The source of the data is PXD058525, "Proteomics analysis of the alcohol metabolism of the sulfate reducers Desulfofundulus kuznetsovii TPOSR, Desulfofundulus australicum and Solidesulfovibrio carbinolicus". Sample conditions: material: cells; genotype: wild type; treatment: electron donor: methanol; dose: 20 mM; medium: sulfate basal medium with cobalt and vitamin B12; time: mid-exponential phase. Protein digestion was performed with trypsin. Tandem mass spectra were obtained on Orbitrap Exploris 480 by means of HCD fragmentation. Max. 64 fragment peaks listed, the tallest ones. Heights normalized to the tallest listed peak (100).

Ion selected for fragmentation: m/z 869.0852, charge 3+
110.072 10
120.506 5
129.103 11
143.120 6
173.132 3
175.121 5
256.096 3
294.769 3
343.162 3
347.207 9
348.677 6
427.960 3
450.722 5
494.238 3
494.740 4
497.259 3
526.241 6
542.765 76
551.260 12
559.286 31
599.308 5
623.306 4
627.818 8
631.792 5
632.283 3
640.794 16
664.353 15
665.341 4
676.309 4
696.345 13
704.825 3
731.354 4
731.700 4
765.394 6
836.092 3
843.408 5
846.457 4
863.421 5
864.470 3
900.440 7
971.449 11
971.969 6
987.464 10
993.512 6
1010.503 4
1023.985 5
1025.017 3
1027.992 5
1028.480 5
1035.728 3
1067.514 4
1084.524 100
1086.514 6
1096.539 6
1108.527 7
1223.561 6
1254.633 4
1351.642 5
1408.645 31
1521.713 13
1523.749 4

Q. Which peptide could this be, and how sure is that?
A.
  DGGLAHITVEDDGAGLPSGFHPDATR, 0.99

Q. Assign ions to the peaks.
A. imm(H) (110.072); y1 (175.121); b4 (343.162); y3 (347.207); y6 2+ (348.677); y8 2+ (450.722); y9 2+ (494.238); y9 2+ isotope (494.740); b10 2+ (497.259); int PSGFH (526.241); y10 2+ (542.765); b6 (551.260); y5 (559.286); y11 2+ (599.308); y12 2+ (627.818); b13-H2O 2+ (631.792); b13 2+ (640.794); b7 (664.353); b14 2+ (676.309); y6 (696.345); b15 2+ (704.825); b8 (765.394); y7 (843.408); b9-H2O (846.457); precursor-NH3 3+ (863.421); b9 (864.470); y8 (900.440); y19 2+ (971.449); y9 (987.464); b10 (993.512); b21 2+ (1023.985); y20 2+ (1027.992); y10 (1084.524); y21 2+ (1096.539); b11 (1108.527); b12 (1223.561); y12 (1254.633); b15 (1408.645); b16 (1521.713)

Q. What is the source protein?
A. histidine kinase (C3Y92_11845, A0A4P6HMM2, Solidesulfovibrio carbinolicus), residues 612 to 637.